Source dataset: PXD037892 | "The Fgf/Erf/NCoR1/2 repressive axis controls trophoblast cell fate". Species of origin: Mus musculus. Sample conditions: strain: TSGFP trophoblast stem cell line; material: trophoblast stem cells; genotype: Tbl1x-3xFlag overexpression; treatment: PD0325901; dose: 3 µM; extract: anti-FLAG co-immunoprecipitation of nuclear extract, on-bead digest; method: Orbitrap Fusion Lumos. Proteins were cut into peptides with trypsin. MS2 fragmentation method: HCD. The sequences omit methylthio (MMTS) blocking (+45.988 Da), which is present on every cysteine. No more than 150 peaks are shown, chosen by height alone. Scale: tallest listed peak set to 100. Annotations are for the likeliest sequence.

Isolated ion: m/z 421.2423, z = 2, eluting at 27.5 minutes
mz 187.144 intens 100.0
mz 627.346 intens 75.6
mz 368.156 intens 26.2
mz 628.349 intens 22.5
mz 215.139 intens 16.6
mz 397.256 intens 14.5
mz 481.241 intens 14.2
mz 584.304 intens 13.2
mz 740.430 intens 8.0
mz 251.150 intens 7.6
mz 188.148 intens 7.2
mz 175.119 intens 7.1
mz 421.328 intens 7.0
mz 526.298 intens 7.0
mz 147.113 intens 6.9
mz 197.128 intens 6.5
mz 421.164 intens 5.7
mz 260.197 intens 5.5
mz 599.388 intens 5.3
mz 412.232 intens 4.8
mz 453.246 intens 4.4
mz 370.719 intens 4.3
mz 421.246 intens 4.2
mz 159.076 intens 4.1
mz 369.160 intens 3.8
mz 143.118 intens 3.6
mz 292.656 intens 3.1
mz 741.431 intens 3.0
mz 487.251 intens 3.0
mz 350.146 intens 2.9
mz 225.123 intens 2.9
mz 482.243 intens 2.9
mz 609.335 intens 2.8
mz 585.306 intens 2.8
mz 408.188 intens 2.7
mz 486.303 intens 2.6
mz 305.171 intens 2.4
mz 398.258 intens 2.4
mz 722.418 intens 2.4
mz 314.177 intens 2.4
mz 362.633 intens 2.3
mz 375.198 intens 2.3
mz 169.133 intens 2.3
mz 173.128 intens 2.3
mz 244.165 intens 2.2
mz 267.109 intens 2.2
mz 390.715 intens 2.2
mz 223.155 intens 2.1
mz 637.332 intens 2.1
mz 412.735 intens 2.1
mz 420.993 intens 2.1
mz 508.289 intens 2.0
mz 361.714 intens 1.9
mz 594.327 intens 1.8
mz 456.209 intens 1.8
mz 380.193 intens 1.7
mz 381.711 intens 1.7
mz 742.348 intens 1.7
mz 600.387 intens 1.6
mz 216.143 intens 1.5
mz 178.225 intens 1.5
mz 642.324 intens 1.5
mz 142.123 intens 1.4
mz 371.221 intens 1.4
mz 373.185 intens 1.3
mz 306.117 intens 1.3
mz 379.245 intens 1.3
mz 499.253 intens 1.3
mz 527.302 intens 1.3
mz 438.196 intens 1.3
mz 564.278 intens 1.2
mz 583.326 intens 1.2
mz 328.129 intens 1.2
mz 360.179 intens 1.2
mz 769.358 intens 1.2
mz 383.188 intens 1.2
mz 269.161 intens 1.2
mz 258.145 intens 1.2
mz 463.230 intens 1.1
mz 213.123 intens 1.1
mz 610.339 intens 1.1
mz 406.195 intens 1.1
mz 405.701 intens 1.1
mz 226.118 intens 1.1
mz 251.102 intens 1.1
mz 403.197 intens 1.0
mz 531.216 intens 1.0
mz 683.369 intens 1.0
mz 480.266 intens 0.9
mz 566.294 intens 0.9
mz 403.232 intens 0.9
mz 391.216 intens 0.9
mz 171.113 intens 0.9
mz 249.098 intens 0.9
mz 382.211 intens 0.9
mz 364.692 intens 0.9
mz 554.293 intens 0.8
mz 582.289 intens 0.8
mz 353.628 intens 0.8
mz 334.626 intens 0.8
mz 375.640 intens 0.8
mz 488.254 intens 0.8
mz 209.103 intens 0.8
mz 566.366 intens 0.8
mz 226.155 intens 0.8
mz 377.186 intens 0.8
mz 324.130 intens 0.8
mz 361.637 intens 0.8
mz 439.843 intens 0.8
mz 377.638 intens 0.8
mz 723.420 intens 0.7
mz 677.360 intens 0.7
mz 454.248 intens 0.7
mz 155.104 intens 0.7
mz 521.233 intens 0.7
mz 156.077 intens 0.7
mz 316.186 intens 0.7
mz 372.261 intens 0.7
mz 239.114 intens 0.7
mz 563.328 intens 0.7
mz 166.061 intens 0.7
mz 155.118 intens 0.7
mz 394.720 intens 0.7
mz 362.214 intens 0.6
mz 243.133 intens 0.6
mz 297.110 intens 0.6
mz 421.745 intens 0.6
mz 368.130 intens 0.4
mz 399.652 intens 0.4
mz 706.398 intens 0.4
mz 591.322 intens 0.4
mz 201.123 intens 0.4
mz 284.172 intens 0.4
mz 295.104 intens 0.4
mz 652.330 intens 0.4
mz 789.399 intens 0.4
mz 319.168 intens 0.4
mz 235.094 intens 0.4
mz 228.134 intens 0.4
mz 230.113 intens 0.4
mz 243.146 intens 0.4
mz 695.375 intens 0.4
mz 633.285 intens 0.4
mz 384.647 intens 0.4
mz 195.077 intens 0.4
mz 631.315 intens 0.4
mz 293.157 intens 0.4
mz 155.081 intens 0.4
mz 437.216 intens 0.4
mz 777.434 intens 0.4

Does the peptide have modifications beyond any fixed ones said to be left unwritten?
No, there is none to report.

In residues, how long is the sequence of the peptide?
It contains 7 residues.

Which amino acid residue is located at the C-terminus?
The residue is lysine (K).

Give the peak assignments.
- 147.113: y1
- 260.197: y2
- 397.256: y3
- 526.298: y4
- 627.346: y5
- 314.177: y5++
- 740.430: y6
- 370.719: y6++
- 215.139: b2
- 316.186: b3
- 582.289: b5
- 695.375: b6
- 379.245: y3-H2O
- 508.289: y4-H2O
- 609.335: y5-H2O
- 305.171: y5-H2O++
- 722.418: y6-H2O
- 361.714: y6-H2O++
- 197.128: b2-H2O
- 564.278: b5-H2O
- 677.360: b6-H2O
- 187.144: a2
- 554.293: a5
- 421.246: p++
- 223.155: int(HL-CO)
- 239.114: int(EH-CO)
- 249.098: int(EH-H2O)
- 251.150: int(HL)
- 267.109: int(EH)
- 350.146: int(TEH-H2O)
- 368.156: int(TEH)
- 380.193: int(EHL)
- 481.241: int(LTEH)
- 188.148: a2 isotope
- 216.143: b2 isotope
- 362.214: y6-H2O++ isotope
- 369.160: int(TEH) isotope
- 371.221: y6++ isotope
- 398.258: y3 isotope
- 421.745: p++ isotope
- 482.243: int(LTEH) isotope
- 527.302: y4 isotope
- 610.339: y5-H2O isotope
- 628.349: y5 isotope
- 723.420: y6-H2O isotope
- 741.431: y6 isotope

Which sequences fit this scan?
TLTEHLK (99%)

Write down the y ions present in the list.
y1, y2, y3, y4, y5 and y6.

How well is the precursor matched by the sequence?
The calculated m/z equals 421.2425; accordingly, the error equals -0.6 ppm.